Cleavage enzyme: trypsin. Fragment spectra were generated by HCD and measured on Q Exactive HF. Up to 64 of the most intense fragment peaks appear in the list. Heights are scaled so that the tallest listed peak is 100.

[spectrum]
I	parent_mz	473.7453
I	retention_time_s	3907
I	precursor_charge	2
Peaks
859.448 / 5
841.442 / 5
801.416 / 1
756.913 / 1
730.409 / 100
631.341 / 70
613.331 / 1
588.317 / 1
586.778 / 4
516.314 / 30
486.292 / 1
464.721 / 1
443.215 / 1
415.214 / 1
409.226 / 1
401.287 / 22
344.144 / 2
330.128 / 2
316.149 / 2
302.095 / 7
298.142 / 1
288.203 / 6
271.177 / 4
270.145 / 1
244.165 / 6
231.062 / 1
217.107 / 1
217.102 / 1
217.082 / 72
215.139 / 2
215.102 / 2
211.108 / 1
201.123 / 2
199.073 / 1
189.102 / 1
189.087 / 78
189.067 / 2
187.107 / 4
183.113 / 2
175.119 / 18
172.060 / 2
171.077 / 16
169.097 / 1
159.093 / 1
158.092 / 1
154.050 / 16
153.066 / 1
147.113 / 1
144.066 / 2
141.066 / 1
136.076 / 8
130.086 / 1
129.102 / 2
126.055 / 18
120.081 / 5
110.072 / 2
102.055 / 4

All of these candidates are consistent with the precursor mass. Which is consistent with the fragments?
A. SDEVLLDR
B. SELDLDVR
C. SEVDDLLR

Answer: C
Matched ions (b and y): 3 for A, 4 for B and 9 for C.

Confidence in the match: 99%
Marked peaks:
y6: 730.409
a2: 189.087
b2: 217.082
y5: 631.341
y4: 516.314
y3: 401.287
y1: 175.119
y2: 288.203
y7-H2O: 841.442
y7: 859.448
immonium E: 102.055
y2-NH3: 271.177
internal VD-CO: 187.107
b3: 316.149
internal VDD: 330.128
internal EVD: 344.144
internal VD: 215.102
internal VDDL: 443.215
y1-NH3: 158.092
y5-H2O: 613.331
b2-H2O: 199.073
b3-H2O: 298.142
internal DD: 231.062